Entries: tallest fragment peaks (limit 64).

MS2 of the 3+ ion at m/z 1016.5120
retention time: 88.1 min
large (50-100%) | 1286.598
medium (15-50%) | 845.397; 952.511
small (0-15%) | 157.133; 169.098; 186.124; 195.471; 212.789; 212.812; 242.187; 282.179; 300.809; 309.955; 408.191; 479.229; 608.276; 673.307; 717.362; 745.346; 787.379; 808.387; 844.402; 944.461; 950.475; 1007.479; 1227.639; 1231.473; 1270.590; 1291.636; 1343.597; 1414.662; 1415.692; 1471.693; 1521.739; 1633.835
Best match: (cam)-ALNDHHVYLEGTLLKPNMVTAGHAC(cam)TK (unlikely, 25%); else ALNDH(cam)HVYLEGTLLKPNMVTAGHAC(cam)TK (unlikely, 10%)
Too few site-determining ions to place the modification firmly.
Observed mass: 3046.514 Da
Ion assignments for the first candidate:
* 1286.60 = y12
* 845.40 = y8
* 745.35 = b6
* 479.23 = y4
* 1007.48 = b8
* 1633.84 = b14
* 844.40 = b7
* 673.31 = y6
* 944.46 = y9
* 242.19 = int. LK
* 608.28 = b5
* 408.19 = y3

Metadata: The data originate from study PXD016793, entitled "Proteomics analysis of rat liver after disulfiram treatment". Derived from Rattus norvegicus. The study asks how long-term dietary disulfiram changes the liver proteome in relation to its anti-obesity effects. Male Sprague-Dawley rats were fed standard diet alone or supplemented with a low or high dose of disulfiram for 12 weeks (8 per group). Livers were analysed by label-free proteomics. Recorded for this sample: strain: Sprague-Dawley; material: liver; treatment: disulfiram; dose: 100 mg/kg body weight; medium: standard diet; time: 12 weeks. Digestion enzyme: trypsin. Acquisition details: instrument Q Exactive, fragmentation HCD.